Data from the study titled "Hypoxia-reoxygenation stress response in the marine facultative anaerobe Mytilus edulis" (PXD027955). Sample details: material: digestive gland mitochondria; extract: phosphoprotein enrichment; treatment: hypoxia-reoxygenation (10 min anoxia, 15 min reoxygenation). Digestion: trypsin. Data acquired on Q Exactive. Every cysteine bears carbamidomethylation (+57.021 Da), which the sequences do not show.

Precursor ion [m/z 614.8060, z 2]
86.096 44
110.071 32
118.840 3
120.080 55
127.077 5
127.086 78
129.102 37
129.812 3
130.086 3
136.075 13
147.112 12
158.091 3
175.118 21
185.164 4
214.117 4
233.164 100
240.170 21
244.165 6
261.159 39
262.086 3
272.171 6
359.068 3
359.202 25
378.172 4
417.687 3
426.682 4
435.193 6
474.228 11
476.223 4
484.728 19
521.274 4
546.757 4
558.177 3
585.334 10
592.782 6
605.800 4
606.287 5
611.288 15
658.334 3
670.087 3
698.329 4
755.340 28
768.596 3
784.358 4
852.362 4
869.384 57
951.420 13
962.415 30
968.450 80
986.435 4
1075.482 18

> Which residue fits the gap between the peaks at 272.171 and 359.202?
Subtraction gives 87.031, which matches the residue mass of serine (S) (87.032).

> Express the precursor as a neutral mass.
M = (m/z − 1.00728) × 2 = 1227.597 Da.

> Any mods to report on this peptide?
Modifications to report: none.

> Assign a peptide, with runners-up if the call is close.
FIVNGSHDSPR
Conf.: 99%
Close rivals: nothing close

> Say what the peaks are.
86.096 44 immonium L/I
110.071 32 immonium H
118.840 3 ?
120.080 55 immonium F
127.077 5 ?
127.086 78 ?
129.102 37 ?
129.812 3 ?
130.086 3 ?
136.075 13 ?
147.112 12 ?
158.091 3 y1-NH3
175.118 21 y1
185.164 4 ?
214.117 4 internal VN
233.164 100 a2
240.170 21 ?
244.165 6 ?
261.159 39 b2
262.086 3 ?
272.171 6 y2
359.068 3 ?
359.202 25 y3
378.172 4 y7²⁺
417.687 3 ?
426.682 4 y8-NH3²⁺
435.193 6 y8²⁺
474.228 11 y4
476.223 4 ?
484.728 19 y9²⁺
521.274 4 ?
546.757 4 ?
558.177 3 ?
585.334 10 ?
592.782 6 ?
605.800 4 parent-H2O²⁺
606.287 5 parent-NH3²⁺
611.288 15 y5
658.334 3 ?
670.087 3 ?
698.329 4 ?
755.340 28 y7
768.596 3 ?
784.358 4 ?
852.362 4 y8-NH3
869.384 57 y8
951.420 13 y9-NH3
962.415 30 ?
968.450 80 y9
986.435 4 ?
1075.482 18 ?

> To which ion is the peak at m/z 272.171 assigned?
The m/z 272.171 peak is y2, meaning the last 2 residues (PR), charge 1+.

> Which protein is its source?
Eukaryotic translation initiation factor 5 (MEDL_11671, A0A8S3QMP5), residues 78 to 88.

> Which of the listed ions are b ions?
b2.